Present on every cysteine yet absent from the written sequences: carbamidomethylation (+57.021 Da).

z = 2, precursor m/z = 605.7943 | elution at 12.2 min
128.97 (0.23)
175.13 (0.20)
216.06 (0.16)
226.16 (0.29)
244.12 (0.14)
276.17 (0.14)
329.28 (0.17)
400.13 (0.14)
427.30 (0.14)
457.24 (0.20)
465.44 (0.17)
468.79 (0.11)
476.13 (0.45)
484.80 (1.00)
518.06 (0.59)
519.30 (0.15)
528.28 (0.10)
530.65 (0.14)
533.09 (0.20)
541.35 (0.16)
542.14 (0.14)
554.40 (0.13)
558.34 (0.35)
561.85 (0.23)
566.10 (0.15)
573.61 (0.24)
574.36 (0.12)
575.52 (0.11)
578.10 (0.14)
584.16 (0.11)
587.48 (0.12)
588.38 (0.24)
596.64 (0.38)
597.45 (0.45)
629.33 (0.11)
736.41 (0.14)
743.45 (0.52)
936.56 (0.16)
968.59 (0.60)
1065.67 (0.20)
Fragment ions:
175.13  y1 +R
968.59  y9
484.80  y9^2+
541.35  y10^2+ +L
596.64  precursor-18^2+
Plausible peptides:
- ELEPGASHSQR (prob. 0.55)

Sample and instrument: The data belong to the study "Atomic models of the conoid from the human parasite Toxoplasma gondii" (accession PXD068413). The analysed material came from Toxoplasma gondii. Protease for the digest: trypsin. What were the spectra measured on? Orbitrap Eclipse. MS2 resolution: low (0.5 m/z tolerance).